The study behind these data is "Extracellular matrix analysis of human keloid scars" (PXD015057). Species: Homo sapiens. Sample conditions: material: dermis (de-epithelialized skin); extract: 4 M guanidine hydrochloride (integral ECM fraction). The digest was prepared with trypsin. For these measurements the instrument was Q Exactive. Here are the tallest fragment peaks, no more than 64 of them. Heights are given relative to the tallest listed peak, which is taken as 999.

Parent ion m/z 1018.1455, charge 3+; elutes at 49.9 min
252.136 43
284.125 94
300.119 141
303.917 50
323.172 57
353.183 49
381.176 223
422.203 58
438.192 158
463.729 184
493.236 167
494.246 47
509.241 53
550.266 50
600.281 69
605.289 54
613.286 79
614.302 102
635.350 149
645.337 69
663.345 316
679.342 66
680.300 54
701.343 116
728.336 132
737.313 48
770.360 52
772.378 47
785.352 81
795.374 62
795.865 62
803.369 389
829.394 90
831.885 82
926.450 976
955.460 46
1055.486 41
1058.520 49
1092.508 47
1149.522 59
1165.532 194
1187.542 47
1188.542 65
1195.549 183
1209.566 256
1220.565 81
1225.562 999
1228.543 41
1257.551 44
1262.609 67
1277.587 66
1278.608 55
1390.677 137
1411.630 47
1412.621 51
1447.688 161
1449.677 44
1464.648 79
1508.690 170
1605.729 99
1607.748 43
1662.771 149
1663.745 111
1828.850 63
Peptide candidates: {"GLP[Oxidation]GPPGAP[Oxidation]GPQGFQGPPGEP[Oxidation]GEPGASGPMGPR": "30%", "GLPGPP[Oxidation]GAP[Oxidation]GPQGFQGPPGEP[Oxidation]GEPGASGPMGPR": "5%", "other": "65%"}
The doubt is over which residue is modified.
Fragment ions (first sequence): 1225.56 -> y13+ | 926.45 -> y10+ | 803.37 -> y17++ | 663.35 -> b8+ | 381.18 -> internal-PPGE | 463.73 -> y10++ | 1195.55 -> y25++ | 1508.69 -> y16+ | 1447.69 -> b16+ | 635.35 -> a8+ | 1662.77 -> y18+ | 300.12 -> internal-GEP[Oxidation] | 1390.68 -> b15+ | 701.34 -> y7+ | 614.30 -> y6+ | 1605.73 -> y17+ | 284.13 -> internal-PGE | 829.39 -> y9+ | 831.89 -> y18++ | 613.29 -> y13++ | 645.34 -> b8-H2O+ | 600.28 -> internal-P[Oxidation]GPQGF | 1262.61 -> b14+ | 422.20 -> internal-P[Oxidation]GPPG | 323.17 -> b4-H2O+ | 1412.62 -> y15+ M+1 | 1058.52 -> b12+ | 772.38 -> y8+ | 1411.63 -> y15+ | 252.14 -> internal-GPP | 1055.49 -> y11+